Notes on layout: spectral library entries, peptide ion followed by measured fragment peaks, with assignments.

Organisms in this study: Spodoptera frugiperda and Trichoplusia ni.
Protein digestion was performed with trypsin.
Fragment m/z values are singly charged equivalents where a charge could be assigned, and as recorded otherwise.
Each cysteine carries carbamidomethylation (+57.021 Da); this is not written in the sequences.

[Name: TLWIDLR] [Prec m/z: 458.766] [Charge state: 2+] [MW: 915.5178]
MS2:
120.08 / 29.6%
130.07 / 8.8%
132.10 / 3.6%
140.14 / 2.4%
143.12 / 2.4%
147.39 / 4.4%
147.41 / 6.5%
149.05 / 2.3%
153.43 / 2.0%
159.09 / 24.0% imm. W
169.13 / 3.9%
170.06 / 2.5%
175.09 / 3.4%
175.12 / 8.2% y1
178.21 / 4.4%
187.13 / 3.8%
187.14 / 77.3% a2
197.13 / 9.5% b2-H2O
198.09 / 2.5%
211.18 / 10.8%
215.14 / 14.0% b2
215.76 / 2.2%
216.11 / 2.7%
217.10 / 16.4%
221.08 / 2.5%
225.04 / 4.0%
233.16 / 4.4%
234.12 / 100.0%
239.18 / 15.8%
243.15 / 8.5%
245.09 / 9.9%
262.12 / 19.3%
270.14 / 3.0%
272.18 / 3.2%
288.20 / 47.4% y2
299.06 / 3.4%
322.21 / 3.5%
324.15 / 26.7%
330.18 / 5.2%
340.22 / 4.6%
343.19 / 3.5% y5-NH3^2
344.20 / 17.7%
354.18 / 15.8%
358.18 / 3.3%
372.20 / 3.4%
386.20 / 2.9%
403.23 / 4.4% y3
413.22 / 2.9%
423.26 / 2.4%
424.19 / 3.3%
471.21 / 31.4%
488.21 / 9.8%
516.31 / 22.3% y4
584.30 / 3.0%
702.39 / 76.0% y5
786.37 / 3.9%
//
Confidence in the match: probable

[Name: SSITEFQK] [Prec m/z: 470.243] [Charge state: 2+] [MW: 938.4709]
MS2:
120.08 / 3.0% imm. F
129.07 / 7.5%
129.10 / 7.3% y1-H2O
130.09 / 2.9% y1-NH3
147.08 / 25.6% a2
147.11 / 6.8% y1
165.10 / 1.5%
173.13 / 10.0% SI-CO internal
175.07 / 16.1% b2
183.11 / 1.1% SI-H2O internal
187.14 / 2.9% IT-CO internal
197.13 / 1.6% IT-H2O internal
201.12 / 1.6% SI internal
203.10 / 2.7% TE-CO internal
213.09 / 1.0% TE-H2O internal
215.14 / 4.8% IT internal
231.10 / 9.4% TE internal
240.13 / 3.7%
242.15 / 3.1%
257.16 / 6.8% y2-H2O
258.14 / 10.2% y2-NH3
259.11 / 1.6%
270.15 / 11.4% b3-H2O
275.17 / 12.1% y2
276.13 / 11.1% FQ internal
326.17 / 3.2% ITE-H2O internal
344.18 / 1.3% ITE internal
378.17 / 5.4% TEF internal
387.20 / 2.8%
395.19 / 3.9%
417.72 / 1.0% y7-H2O^2
418.22 / 1.3%
422.24 / 26.9% y3
442.19 / 1.0%
491.25 / 1.1% ITEF internal
506.22 / 4.8%
533.27 / 5.7% y4-H2O
551.28 / 20.6% y4
619.31 / 1.1%
620.32 / 1.2%
634.32 / 2.5% y5-H2O
635.31 / 2.6% y5-NH3
652.33 / 100.0% y5
653.23 / 1.2%
747.40 / 1.4% y6-H2O
748.40 / 1.5%
765.41 / 40.2% y6
834.44 / 1.4% y7-H2O
852.45 / 7.5% y7
853.43 / 3.1%
//
Confidence in the match: confident

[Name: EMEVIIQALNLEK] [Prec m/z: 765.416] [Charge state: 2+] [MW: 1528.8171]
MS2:
129.10 / 7.0% y1-H2O
133.02 / 7.0%
134.21 / 6.3%
147.11 / 11.9% y1
170.11 / 7.7%
171.56 / 7.4%
185.09 / 15.1%
233.10 / 34.4% a2
243.08 / 14.9% b2-H2O
248.18 / 10.2%
261.09 / 33.2% b2
372.12 / 44.6% b3-H2O
390.13 / 61.4% b3
443.19 / 12.2%
450.87 / 9.1%
471.19 / 13.6% b4-H2O
489.20 / 10.5% b4
503.28 / 15.9% y4
616.37 / 9.8% y5
687.41 / 13.7% y6
798.43 / 16.9% y7-NH3
815.47 / 35.2% y7
928.55 / 100.0% y8
1041.63 / 60.0% y9
1140.70 / 17.0% y10
//
Confidence in the match: confident